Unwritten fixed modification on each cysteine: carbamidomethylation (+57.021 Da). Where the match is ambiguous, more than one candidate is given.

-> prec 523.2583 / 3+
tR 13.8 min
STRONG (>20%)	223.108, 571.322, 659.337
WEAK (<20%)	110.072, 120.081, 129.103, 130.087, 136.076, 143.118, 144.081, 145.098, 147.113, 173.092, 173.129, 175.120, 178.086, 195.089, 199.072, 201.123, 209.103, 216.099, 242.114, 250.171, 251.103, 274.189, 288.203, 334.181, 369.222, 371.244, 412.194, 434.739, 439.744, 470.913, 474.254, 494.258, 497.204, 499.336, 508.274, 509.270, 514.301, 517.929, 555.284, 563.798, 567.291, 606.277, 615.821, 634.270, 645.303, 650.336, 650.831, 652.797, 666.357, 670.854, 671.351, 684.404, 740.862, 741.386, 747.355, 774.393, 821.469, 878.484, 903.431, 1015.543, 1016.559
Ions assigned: 175.120 y1, 288.203 y2, 514.301 y4, 571.322 y5, 684.404 y6, 821.469 y7, 878.484 y8, 439.744 y8^2, 1015.543 y9, 508.274 y9^2, 615.821 y11^2, 659.337 y12^2, 740.862 y13^2, 251.103 b2, 563.798 y10-NH3^2, 650.336 y12-H2O^2, 650.831 y12-NH3^2, 223.108 a2, 195.089 int(HG), 216.099 int(SQ), 110.072 immonium H, 136.076 immonium Y
Best candidate: SYSSQHGHLGPELR - very strong, 99%
PTMs: none; Calculated monoisotopic mass: 1566.7539 Da; Bond coverage: 11 of 13; Protein: Catenin delta-2 (CTNND2, Q9UQB3); Organism: Homo sapiens; Observed mass: 1566.753 Da

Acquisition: In terms of species, the sample is from Homo sapiens. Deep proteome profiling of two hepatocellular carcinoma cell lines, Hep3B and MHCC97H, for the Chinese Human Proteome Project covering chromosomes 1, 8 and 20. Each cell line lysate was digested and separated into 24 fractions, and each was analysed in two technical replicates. Conditions of this sample: run type: fraction series; strain: Hep3B; material: cells; health: hepatocellular carcinoma; method: Q Exactive, data-dependent LC-MS/MS; fraction: fraction 23. Tandem mass spectra were obtained by HCD.